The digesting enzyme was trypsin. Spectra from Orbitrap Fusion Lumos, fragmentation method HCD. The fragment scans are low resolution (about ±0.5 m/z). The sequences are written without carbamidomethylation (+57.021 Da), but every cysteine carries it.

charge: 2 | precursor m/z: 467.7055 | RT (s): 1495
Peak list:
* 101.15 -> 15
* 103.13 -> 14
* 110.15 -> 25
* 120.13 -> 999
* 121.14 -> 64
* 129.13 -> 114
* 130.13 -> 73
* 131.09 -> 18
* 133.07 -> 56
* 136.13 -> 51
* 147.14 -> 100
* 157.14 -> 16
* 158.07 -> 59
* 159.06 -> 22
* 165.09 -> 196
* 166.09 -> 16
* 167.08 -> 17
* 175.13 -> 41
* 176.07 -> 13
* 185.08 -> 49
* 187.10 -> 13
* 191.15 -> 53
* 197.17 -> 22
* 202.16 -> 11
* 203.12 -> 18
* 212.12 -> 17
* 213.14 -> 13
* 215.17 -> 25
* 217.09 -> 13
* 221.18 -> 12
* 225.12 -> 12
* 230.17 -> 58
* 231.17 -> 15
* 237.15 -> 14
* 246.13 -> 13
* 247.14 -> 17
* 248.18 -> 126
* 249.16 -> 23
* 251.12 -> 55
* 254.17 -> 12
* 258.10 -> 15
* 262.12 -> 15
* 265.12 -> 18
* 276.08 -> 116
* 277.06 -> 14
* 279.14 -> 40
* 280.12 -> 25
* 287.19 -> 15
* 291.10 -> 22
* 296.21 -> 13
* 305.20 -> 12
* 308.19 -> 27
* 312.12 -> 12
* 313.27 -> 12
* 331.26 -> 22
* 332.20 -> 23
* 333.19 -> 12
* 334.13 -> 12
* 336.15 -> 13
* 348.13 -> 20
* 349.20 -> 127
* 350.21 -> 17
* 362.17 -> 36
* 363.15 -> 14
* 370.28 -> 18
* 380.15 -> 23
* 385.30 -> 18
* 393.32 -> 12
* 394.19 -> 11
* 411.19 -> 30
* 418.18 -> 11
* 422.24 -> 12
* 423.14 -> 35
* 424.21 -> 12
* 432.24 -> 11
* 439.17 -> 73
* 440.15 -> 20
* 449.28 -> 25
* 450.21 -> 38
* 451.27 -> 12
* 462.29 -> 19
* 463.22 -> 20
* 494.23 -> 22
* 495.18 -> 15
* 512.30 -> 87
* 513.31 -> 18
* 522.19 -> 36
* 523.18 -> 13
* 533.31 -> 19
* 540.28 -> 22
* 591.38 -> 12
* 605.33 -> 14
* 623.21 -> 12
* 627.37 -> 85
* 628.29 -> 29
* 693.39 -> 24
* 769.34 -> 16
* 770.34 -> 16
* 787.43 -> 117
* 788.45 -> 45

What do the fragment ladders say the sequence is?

The precursor sits at m/z 467.7055 with charge 2+, so the neutral mass is 933.396 Da.

For the y series, read from the C-terminus and start from water plus a proton (19.018):
y1 147.14: +128.12 = K/Q
y2 248.18: +101.04 = T
y3 349.20: +101.02 = T
y4 512.30: +163.10 = Y
y5 627.37: +115.07 = D
y6 787.43: +160.06 = C(+57.02)
From the last y ion to the intact peptide (MH+): 146.97 = F

b-ion series, N-terminus onward, starting at 1.007 (a proton):
b2 308.19: +307.18 = tentatively C(+57.02) + F, or C(+57.02) + M(+15.99), order unknown
b3 423.14: +114.95 = D

The sequence assigned to this spectrum is FCDYTTK, and its computed mass is 933.390 Da. The mass differences alone cannot distinguish K from Q.

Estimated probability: 99%
Ion assignments:
- y1-H2O, 129.13
- imm Y, 136.13
- y1, 147.14
- y2-H2O, 230.17
- y2, 248.18
- b2, 308.19
- y3-H2O, 331.26
- y3-NH3, 332.20
- y3, 349.20
- y3 M+1, 350.21
- b3, 423.14
- b3 M+1, 424.21
- y4-H2O, 494.23
- y4, 512.30
- y4 M+1, 513.31
- y5, 627.37
- y5 M+1, 628.29
- y6, 787.43